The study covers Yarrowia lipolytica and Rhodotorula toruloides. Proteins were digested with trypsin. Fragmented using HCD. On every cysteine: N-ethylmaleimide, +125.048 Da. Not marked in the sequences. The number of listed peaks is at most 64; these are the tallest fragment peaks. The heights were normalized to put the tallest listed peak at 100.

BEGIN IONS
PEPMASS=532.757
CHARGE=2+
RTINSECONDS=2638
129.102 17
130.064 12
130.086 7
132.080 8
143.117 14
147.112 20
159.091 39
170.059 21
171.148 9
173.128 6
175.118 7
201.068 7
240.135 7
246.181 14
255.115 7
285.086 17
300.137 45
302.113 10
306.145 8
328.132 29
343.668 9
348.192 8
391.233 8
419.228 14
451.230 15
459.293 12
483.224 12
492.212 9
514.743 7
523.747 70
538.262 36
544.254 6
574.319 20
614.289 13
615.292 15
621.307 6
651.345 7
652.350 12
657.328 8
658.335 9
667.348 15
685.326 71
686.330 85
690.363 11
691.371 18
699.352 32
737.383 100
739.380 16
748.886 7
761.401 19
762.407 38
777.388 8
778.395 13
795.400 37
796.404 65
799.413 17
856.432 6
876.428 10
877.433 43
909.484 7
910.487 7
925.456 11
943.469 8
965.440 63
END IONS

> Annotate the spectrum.
129.102 y1-H2O, 130.086 y1-NH3, 147.112 y1, 246.181 y2, 300.137 a2, 328.132 b2, 459.293 y4, 483.224 y7 2+, 492.212 YDVN internal, 523.747 precursor-H2O 2+, 574.319 y5, 737.383 y6, 965.440 y7

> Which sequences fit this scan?
VCYDVNVK (firm, 99%)

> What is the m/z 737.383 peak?
m/z 737.383 = y6; the last 6 residues (YDVNVK), charge 1+.